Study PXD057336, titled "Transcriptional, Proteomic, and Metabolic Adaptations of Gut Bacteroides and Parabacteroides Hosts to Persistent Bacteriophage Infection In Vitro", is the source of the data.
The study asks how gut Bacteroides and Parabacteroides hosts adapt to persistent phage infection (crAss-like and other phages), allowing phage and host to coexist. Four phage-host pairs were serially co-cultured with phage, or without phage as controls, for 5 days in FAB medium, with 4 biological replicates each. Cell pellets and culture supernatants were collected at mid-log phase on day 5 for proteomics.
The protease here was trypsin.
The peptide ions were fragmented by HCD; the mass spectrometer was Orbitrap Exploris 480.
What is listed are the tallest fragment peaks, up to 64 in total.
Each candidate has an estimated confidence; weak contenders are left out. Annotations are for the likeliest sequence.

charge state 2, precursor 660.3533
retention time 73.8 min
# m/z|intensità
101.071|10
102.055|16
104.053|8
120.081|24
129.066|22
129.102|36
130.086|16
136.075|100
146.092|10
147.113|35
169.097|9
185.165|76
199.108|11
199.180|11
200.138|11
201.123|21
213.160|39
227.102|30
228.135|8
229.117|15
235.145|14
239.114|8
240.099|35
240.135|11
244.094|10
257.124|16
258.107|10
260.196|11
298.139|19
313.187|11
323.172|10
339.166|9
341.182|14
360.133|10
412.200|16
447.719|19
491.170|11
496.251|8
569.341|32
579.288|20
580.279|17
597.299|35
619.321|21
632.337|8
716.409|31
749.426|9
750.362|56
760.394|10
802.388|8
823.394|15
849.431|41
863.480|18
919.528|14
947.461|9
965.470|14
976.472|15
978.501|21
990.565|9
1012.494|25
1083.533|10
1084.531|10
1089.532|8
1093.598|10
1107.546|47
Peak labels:
  147.113 y1 +K
  313.187 y3 +PS(-18.01)
  569.341 y6 +GKA
  716.409 y7 +F
  863.480 y8 +F
  978.501 y9 +D
  1107.546 y10 +E
  213.160 b2 +LV
  129.102 y1-H2O
  130.086 y1-NH3
  199.108 y2-NH3
  1089.532 y10-H2O
  185.165 a2
  102.055 imm(E)
  120.081 imm(F)
Match: LVEDFFGKAPS(-18.01)K [strong]
Modified residues: dehydration on S11
Precursor mass error: -0.1 ppm
Backbone bonds with an ion: 7 of 11
Observed mass: 1318.692 Da
Order not fixed by the main ion series: L1-V2, G7-A9, P10-S11